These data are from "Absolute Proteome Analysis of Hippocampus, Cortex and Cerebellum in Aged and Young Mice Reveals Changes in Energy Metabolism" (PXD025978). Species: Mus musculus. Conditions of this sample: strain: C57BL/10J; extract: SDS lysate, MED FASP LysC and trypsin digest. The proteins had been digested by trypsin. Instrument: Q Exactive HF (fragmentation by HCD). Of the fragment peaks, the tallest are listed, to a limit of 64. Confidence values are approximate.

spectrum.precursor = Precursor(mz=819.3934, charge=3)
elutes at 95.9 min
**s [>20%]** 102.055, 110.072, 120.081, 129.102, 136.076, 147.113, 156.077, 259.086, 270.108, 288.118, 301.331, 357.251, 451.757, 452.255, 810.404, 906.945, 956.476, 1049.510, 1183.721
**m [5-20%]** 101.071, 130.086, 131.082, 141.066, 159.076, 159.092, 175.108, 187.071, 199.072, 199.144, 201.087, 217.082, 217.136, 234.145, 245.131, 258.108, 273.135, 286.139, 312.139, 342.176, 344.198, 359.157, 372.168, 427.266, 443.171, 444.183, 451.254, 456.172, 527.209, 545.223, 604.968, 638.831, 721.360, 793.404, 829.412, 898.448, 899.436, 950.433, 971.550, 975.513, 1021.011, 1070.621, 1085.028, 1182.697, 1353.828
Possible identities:
1. ASEAGEVPFNHEILREAYALCH (confidence 90%)
Formula: C108H162N30O34S
Monoisotopic mass: 2455.1590 Da
Error: -0.3 ppm
Bond coverage: 9 of 21
Protein's organism: Mus musculus
Peptide ends: one end was not made by the enzyme
Residues the ladder does not order: A1-S2, P8-A19
Assigned peaks: {"102.055": "E immonium", "110.072": "H immonium", "120.081": "F immonium", "131.082": "a2", "136.076": "Y immonium", "141.066": "b2-H2O", "156.077": "y1", "159.076": "b2", "187.071": "int(GE)", "199.072": "int(SE-H2O)", "201.087": "int(EA)", "217.082": "int(SE)", "258.108": "int(EAG)", "259.086": "y2", "270.108": "b3-H2O", "286.139": "int(GEV)", "288.118": "b3", "344.198": "int(VPF)", "359.157": "b4", "372.168": "y3", "527.209": "b6-H2O", "545.223": "b6", "906.945": "y15^2", "956.476": "y16^2", "1021.011": "y17^2", "1049.510": "y18^2", "1085.028": "y19^2"}